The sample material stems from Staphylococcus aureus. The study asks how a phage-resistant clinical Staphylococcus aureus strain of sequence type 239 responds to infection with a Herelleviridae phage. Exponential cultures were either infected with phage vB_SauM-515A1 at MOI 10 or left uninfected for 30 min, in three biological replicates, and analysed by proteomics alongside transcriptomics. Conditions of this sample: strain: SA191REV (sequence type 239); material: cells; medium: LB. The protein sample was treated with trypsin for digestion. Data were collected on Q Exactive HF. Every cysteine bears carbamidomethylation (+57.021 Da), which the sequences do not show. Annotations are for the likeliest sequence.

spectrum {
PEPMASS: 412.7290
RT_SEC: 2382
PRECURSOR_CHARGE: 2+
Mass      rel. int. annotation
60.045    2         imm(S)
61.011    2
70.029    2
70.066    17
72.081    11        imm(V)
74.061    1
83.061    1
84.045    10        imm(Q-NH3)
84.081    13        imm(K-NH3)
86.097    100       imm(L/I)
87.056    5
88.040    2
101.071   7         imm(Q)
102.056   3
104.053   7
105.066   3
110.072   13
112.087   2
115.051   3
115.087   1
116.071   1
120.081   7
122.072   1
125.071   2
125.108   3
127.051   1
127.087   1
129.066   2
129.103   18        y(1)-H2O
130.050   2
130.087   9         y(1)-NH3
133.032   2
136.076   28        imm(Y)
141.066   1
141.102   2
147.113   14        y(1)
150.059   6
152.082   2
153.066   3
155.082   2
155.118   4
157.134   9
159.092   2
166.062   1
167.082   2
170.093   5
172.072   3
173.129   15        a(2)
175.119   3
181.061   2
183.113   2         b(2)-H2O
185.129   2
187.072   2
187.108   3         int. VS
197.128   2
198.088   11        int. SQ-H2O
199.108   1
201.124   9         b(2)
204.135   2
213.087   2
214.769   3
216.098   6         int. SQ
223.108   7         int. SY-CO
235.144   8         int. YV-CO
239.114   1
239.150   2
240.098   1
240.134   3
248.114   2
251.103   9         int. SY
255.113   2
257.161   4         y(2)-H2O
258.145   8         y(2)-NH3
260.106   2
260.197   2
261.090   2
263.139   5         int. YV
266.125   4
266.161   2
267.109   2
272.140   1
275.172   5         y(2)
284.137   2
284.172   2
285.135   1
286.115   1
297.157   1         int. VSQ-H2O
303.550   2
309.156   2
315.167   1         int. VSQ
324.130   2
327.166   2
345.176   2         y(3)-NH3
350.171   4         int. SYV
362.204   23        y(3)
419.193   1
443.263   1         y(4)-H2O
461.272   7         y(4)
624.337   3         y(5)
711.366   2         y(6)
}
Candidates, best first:
1. LSYVSQK (prob. 0.99)
Elemental formula: C37H61N9O12
Theoretical neutral mass: 823.4440 Da
Precursor mass error: -0.6 ppm
Explained intensity: 65%
Bond coverage: 6 of 6
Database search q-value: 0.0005